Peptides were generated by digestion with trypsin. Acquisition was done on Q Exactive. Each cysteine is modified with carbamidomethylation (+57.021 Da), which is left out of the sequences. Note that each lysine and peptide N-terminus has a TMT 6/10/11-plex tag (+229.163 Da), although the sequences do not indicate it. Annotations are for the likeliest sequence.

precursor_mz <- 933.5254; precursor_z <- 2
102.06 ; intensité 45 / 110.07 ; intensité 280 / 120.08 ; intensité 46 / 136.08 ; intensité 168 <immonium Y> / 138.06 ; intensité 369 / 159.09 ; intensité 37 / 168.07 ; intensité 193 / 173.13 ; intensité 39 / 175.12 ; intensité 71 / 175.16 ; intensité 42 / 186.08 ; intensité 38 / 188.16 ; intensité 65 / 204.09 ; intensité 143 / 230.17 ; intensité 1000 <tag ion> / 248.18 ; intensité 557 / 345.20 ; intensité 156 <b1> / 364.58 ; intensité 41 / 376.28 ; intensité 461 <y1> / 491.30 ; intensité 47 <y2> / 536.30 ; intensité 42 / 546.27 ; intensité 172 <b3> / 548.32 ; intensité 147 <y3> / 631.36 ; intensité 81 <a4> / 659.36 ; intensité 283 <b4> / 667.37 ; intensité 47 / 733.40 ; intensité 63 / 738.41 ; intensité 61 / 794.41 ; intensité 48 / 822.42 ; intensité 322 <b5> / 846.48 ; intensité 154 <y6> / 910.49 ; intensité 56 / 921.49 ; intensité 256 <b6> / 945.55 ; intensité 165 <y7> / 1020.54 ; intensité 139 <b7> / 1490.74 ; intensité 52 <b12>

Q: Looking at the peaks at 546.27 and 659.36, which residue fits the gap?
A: gap=113.09; residue=leucine or isoleucine (L/I); residue mass=113.08

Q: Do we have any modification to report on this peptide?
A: None to report.

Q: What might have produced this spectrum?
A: DNSIYVVANIGDK - 0.99